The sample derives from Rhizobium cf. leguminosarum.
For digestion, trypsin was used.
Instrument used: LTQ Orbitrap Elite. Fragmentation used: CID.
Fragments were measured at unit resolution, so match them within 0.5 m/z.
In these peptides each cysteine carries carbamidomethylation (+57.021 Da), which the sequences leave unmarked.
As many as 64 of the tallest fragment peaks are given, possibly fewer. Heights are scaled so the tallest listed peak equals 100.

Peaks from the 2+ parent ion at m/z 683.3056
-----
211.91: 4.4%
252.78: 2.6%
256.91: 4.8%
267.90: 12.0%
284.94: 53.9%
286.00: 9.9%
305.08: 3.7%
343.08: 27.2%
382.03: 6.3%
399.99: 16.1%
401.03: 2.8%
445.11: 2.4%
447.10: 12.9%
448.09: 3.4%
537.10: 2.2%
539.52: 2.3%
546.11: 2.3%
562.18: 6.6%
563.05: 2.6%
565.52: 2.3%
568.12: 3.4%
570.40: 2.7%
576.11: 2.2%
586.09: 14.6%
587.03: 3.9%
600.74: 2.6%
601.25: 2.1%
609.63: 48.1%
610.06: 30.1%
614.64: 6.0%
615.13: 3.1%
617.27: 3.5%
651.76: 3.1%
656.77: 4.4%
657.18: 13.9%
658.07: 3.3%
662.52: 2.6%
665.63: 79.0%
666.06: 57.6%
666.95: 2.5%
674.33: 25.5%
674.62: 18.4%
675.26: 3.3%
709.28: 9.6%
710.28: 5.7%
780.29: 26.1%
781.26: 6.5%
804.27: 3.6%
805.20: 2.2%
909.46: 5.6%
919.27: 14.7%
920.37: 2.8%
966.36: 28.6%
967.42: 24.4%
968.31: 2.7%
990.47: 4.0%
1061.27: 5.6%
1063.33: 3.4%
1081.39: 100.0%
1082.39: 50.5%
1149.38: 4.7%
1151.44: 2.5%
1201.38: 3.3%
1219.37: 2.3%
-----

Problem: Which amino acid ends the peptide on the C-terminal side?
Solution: Lysine (K).

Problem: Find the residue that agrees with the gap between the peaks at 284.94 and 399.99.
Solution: The peaks are 115.05 apart, matching aspartate (D) with residue mass 115.03.

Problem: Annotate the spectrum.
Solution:
305.08 → y3+ +SAK
447.10 → y5+ +AA
562.18 → y6+ +D
709.28 → y7+ +F
780.29 → y8+ +A
909.46 → y9+ +E
966.36 → y10+ +G
1081.39 → y11+ +D
609.63 → y12++ +H
284.94 → b2+ +FH
399.99 → b3+ +D
586.09 → b5+ +GE
657.18 → b6+ +A
804.27 → b7+ +F
919.27 → b8+ +D
1061.27 → b10+ +AA
1219.37 → b12+ +SA
1063.33 → y11-H2O+
382.03 → b3-H2O+
568.12 → b5-H2O+
674.33 → p-H2O++
401.03 → b3+ M+1
448.09 → y5+ M+1
563.05 → y6+ M+1
587.03 → b5+ M+1
658.07 → b6+ M+1
710.28 → y7+ M+1
781.26 → y8+ M+1
805.20 → b7+ M+1
920.37 → b8+ M+1
1082.39 → y11+ M+1

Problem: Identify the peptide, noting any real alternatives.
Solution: FHDGEAFDAASAK (prob. 99%)

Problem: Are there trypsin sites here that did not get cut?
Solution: None.

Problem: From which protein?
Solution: ABC transporter substrate-binding protein (A4U53_20960, A0A179BTA8, Rhizobium leguminosarum), residues 111 to 123; number of other genes with the same peptide: 5.